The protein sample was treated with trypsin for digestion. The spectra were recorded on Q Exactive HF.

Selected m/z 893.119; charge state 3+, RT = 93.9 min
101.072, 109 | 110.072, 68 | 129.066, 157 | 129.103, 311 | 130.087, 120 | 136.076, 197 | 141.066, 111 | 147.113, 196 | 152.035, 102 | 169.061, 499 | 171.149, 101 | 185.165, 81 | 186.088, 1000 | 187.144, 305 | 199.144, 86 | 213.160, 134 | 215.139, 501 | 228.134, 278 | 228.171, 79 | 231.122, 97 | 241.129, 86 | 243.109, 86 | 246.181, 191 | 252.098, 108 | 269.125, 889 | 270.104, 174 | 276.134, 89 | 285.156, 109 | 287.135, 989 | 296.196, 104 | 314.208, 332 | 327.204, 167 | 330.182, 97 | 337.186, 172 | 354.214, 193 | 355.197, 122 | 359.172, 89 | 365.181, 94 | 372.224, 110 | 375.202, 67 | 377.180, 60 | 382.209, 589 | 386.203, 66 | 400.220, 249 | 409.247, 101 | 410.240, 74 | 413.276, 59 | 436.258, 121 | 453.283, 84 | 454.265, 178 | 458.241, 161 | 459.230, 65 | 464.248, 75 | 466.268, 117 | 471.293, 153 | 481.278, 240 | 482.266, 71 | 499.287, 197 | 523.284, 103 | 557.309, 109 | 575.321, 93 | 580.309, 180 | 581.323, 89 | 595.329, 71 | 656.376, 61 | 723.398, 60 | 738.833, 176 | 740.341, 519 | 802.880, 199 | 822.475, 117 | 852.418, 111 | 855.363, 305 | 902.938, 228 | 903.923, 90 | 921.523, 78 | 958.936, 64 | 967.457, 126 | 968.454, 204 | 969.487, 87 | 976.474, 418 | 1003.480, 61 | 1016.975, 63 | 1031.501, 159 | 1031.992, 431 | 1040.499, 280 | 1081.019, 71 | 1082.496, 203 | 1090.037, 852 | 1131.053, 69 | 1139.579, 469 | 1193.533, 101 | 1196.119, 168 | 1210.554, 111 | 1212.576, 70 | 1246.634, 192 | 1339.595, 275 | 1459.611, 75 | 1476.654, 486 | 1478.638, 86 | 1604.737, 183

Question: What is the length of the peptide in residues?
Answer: Length: 24 residues.

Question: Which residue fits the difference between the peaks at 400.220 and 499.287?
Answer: With a residue mass of 99.068, valine (V) matches the gap of 99.067.

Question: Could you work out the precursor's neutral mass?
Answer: With 1.00728 as the proton mass, (m/z − 1.00728) × 3 = 2676.335 Da.

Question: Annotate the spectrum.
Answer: 147.113 y1 +K, 246.181 y2 +V, 409.247 y3 +Y, 466.268 y4 +G, 523.284 y5 +G, 580.309 y6 +G, 740.341 y7 +C(cam), 855.363 y8 +D, 968.454 y9 +I, 1082.496 y10 +N, 1210.554 y11 +Q, 1339.595 y12 +E, 1476.654 y13 +H, 738.833 y13²⁺, 1604.737 y14 +K, 802.880 y14²⁺, 852.418 y15²⁺ +V, 902.938 y16²⁺ +T, 976.474 y17²⁺ +F, 1040.499 y18²⁺ +Q, 1090.037 y19²⁺ +V, 1139.579 y20²⁺ +V, 1196.119 y21²⁺ +L, 1246.634 y22²⁺ +T, 186.088 b2 +GQ, 287.135 b3 +T, 400.220 b4 +L, 499.287 b5 +V, 129.103 y1-H2O, 130.087 y1-NH3, 228.171 y2-H2O, 1193.533 y11-NH3, 967.457 y17-H2O²⁺, 1031.501 y18-H2O²⁺, 1031.992 y18-NH3²⁺, 1131.053 y20-NH3²⁺, 169.061 b2-NH3, 269.125 b3-H2O, 382.209 b4-H2O, 481.278 b5-H2O, 482.266 b5-NH3, 372.224 a4, 471.293 a5, 171.149 int VV-CO, 185.165 int LV-CO, 187.144 int TL-CO, 199.144 int VV, 213.160 int LV, 215.139 int TL, 228.134 int VQ, 243.109 int QN, 276.134 int QF, 296.196 int TLV-H2O, 314.208 int TLV, 327.204 int VVQ, 359.172 int QFT-H2O, 375.202 int VQF, 377.180 int QFT, 413.276 int TLVV, 101.072 immonium Q, 110.072 immonium H, 136.076 immonium Y

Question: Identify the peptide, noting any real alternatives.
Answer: GQTLVVQFTVKHEQNIDC(cam)GGGYVK - confident, 99%

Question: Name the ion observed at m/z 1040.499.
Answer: m/z 1040.499 is labelled y18²⁺, which refers to the last 18 residues (QFTVKHEQNIDCGGGYVK), charge 2+.